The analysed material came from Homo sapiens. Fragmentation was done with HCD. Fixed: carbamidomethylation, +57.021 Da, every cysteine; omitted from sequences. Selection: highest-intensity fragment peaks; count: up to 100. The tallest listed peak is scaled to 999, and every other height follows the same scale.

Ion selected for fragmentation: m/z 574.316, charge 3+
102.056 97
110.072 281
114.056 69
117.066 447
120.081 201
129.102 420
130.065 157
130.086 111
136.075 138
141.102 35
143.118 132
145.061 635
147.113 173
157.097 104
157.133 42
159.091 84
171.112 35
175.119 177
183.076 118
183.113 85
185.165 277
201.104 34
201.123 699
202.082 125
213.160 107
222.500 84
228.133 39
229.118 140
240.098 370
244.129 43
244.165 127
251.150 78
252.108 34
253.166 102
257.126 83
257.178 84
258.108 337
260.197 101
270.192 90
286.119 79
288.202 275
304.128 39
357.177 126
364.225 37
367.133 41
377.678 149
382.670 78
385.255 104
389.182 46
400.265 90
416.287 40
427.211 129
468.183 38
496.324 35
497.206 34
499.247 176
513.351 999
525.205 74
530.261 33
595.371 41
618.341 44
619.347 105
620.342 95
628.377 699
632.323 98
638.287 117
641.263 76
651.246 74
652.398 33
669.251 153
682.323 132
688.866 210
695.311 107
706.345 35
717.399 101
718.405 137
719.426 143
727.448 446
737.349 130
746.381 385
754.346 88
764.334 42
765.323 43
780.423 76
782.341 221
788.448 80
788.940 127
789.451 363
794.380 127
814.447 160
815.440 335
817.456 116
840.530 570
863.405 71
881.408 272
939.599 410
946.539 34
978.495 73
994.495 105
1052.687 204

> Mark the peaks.
  147.113 y1
  244.165 y2
  400.265 y3
  513.351 y4
  257.178 y4++
  628.377 y5
  727.448 y6
  364.225 y6++
  840.530 y7
  939.599 y8
  1052.687 y9
  595.371 y10++
  652.398 y11++
  788.940 y14++
  817.456 y15++
  145.061 b2
  202.082 b3
  669.251 b7
  782.341 b8
  881.408 b9
  994.495 b10
  129.102 y1-H2O
  130.086 y1-NH3
  496.324 y4-NH3
  780.423 y14-NH3++
  651.246 b7-H2O
  764.334 b8-H2O
  765.323 b8-NH3
  382.670 b8-H2O++
  863.405 b9-H2O
  117.066 a2
  641.263 a7
  754.346 a8
  185.165 int. LV-CO
  201.123 int. DL-CO
  213.160 int. LV
  229.118 int. DL
  251.150 int. HL
  252.108 int. NH
  270.192 int. LR
  367.133 int. DNH
  468.183 int. TDNH
  110.072 H immonium

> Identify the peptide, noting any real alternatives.
SGGTDNHLVLVDLRPK
How sure: 99%